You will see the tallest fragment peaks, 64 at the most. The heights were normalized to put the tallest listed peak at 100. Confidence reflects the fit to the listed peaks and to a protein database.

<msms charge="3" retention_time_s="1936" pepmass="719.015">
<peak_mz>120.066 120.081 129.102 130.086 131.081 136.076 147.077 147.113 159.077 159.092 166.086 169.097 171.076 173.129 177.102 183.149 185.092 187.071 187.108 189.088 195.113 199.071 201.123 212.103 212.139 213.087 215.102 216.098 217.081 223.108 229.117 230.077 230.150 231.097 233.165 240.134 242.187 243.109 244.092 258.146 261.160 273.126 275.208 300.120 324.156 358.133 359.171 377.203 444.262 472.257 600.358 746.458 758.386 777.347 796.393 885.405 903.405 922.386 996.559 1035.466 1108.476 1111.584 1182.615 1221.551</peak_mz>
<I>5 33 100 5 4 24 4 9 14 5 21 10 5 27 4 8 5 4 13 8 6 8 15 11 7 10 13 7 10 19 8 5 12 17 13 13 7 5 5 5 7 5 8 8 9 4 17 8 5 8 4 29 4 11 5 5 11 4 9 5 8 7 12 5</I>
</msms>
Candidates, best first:
1. VDNTSNQDVADSYPNFLKK | 90%
Mods: none
Monoisotopic mass: 2154.0229 Da
Explained intensity: 41%
Backbone bonds with an ion: 7 of 18
From protein: Homoserine dehydrogenase (AA0117_g813, A0A177DWQ1)
Residues: 96-114
Measured neutral mass: 2154.023 Da
Specificity: one end was not made by the enzyme
Order not shown by the fragments: V1-D2, N3-V9, S12-Y13, P14-L17
Explained peaks: 120.081 (Imm-F); 129.102 (y1-18); 130.086 (y1-17); 136.076 (Imm-Y); 147.113 (y1); 187.108 (a2); 215.102 (b2); 275.208 (y2); 359.171 (int. PNF); 472.257 (int. PNFL); 746.458 (y6); 996.559 (y8); 1111.584 (y9); 1182.615 (y10)

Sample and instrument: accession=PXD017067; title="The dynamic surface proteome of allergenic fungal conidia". Live conidia washed in ammonium bicarbonate, shaved with trypsin for 5 min, filtered and dried; secreted proteins purified by C4 SPE and digested. Nano-RSLC C18 reversed-phase, Q Exactive Plus/HF, positive mode, Top10 DDA with HCD. The sample: organism: Alternaria alternata; material: resting conidia. Cleaved with trypsin.